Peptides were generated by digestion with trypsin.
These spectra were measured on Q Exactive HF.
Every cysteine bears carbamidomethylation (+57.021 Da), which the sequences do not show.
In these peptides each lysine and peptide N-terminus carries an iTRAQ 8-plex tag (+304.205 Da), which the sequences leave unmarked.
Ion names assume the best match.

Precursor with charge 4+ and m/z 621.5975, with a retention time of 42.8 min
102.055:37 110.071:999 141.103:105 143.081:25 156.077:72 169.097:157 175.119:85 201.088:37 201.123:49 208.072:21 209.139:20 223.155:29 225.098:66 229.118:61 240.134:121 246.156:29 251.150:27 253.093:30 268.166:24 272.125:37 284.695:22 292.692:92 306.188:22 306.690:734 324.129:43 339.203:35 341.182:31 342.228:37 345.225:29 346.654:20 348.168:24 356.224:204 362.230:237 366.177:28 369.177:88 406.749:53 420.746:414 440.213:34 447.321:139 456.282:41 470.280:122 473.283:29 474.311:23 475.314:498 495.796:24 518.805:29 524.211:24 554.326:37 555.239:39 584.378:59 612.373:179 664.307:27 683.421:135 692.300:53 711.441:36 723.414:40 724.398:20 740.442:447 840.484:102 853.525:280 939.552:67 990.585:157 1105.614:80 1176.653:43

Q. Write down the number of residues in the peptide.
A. Number of residues: 21.

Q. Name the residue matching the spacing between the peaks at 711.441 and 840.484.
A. The gap equals 129.043 and corresponds to glutamate (E), which has a residue mass of 129.043.

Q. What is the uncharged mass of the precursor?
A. The expression (m/z − 1.00728) × 4 evaluates to 2482.361 Da.

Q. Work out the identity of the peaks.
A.
y1+ +R 175.119
y2+ +A 246.156
y3+ +V 345.225
y4+ +Q 473.283
y6+ +PL 683.421
y7+ +G 740.442
y8+ +L 853.525
y9+ +H 990.585
y9++ 495.796
y10+ +N[Deamidated] 1105.614
y11+ +A 1176.653
y14++ +AAE 724.398
b1+ +G 362.230
b2+ +I 475.314
b3+ +H 612.373
b3++ 306.690
b4+ +V 711.441
b4++ 356.224
b5+ +E 840.484
b5++ 420.746
b6+ +V 939.552
b6++ 470.280
b7++ +P 518.805
b8++ +A 554.326
y7-NH3+ 723.414
a2+ 447.321
a3+ 584.378
int(PA-CO) 141.103
int(AA) 143.081
int(PA) 169.097
int(AE) 201.088
int(VE-CO) 201.123
int(IH-CO) 223.155
int(N[Deamidated]H-CO) 225.098
int(VE) 229.118
int(PAA) 240.134
int(IH) 251.150
int(N[Deamidated]H) 253.093
int(VPA) 268.166
int(AAE) 272.125
int(AN[Deamidated]H) 324.129
int(PLQ) 339.203
int(HVE-H2O) 348.168
int(HVE) 366.177
int(PAAE) 369.177
int(PAAEA) 440.213
int(PAAEAN[Deamidated]) 555.239
immonium E 102.055
immonium H 110.071

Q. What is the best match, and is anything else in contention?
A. GIHVEVPAAEAN[Deamidated]HLGPLQVAR, probability 98%

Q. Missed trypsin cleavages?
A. Zero.

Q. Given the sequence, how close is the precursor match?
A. Compared with the calculated m/z (621.5973), the error amounts to +0.4 ppm.